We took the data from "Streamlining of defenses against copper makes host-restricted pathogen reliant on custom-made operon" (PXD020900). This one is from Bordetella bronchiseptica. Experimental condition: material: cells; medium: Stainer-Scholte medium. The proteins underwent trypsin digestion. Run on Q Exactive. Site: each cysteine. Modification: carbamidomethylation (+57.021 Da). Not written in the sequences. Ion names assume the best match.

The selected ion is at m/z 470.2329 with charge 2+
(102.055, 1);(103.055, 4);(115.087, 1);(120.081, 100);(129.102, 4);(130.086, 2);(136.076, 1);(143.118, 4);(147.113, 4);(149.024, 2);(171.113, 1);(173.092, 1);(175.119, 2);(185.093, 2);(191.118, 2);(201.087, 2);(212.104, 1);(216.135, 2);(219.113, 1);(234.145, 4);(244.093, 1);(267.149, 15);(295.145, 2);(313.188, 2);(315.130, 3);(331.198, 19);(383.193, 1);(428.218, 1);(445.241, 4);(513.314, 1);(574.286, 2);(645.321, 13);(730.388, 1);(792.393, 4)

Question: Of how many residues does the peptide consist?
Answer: Number of residues: 8.

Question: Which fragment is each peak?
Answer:
147.113  y1 +K
234.145  y2 +S
331.198  y3 +P
445.241  y4 +N
574.286  y5 +E
645.321  y6 +A
792.393  y7 +F
295.145  b2 +FF
129.102  y1-H2O
130.086  y1-NH3
216.135  y2-H2O
313.188  y3-H2O
428.218  y4-NH3
267.149  a2
173.092  internal-AE-CO
185.093  internal-PS
191.118  internal-FA-CO
201.087  internal-AE
212.104  internal-NP
219.113  internal-FA
244.093  internal-EN
315.130  internal-AEN
102.055  imm. E
120.081  imm. F

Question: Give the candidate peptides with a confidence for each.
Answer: {"FFAENPSK": "99%"}

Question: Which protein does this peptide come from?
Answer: Fructose-1,6-bisphosphate aldolase (fba, A0ABR4R8W4), residues 291 to 298.

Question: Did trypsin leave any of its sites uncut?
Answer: None were missed.

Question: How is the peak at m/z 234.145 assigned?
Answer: What appears at m/z 234.145 is y2, namely the last 2 residues (SK), charge 1+.